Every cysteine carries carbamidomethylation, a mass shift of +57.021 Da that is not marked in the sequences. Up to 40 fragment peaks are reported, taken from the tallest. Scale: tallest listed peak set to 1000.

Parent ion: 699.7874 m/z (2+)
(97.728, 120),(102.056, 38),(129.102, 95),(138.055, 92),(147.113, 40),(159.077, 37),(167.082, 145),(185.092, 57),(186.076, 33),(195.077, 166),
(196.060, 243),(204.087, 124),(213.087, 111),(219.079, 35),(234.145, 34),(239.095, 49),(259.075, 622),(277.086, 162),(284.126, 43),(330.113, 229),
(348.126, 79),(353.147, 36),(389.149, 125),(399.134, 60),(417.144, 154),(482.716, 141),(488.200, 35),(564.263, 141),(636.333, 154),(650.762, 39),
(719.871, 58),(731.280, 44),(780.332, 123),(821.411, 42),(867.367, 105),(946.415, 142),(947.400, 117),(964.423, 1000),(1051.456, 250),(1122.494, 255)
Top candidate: EM[Oxidation]ASPSSESNESK (almost certain, 99%)
Modifications: oxidation on M2 | Formula: C53H87N15O27S | Explained intensity: 75% | From protein: SEC23-interacting protein (Sec23ip, Q6NZC7) | Organism: Mus musculus | Order not shown by the fragments: E1-M2, S7-E8, S9-E11
Ion assignments: {"y(9)": 964.423, "b(2)-H2O": 259.075, "y(11)": 1122.494, "y(10)": 1051.456, "b(3)-H2O": 330.113, "b(2)": 277.086, "b(4)-H2O": 417.144, "internal SP-H2O": 167.082, "y(9)-H2O": 946.415, "y(9)^2": 482.716, "y(5)": 564.263, "y(7)": 780.332, "y(9)-NH3": 947.400, "b(2)-CH4SO": 213.087, "y(8)": 867.367, "y(1)-H2O": 129.102, "b(3)": 348.126, "internal SP": 185.092, "b(3)-CH4SO": 284.126, "y(1)": 147.113, "a(1)": 102.056, "internal AS": 159.077, "internal M[Oxidation]A": 219.079, "internal PSSES": 488.200, "y(2)": 234.145}

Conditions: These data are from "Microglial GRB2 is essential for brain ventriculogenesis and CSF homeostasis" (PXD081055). Species sampled: Mus musculus. Peptides were produced with trypsin as the protease. Note that the data were acquired on Q Exactive Plus with HCD fragmentation.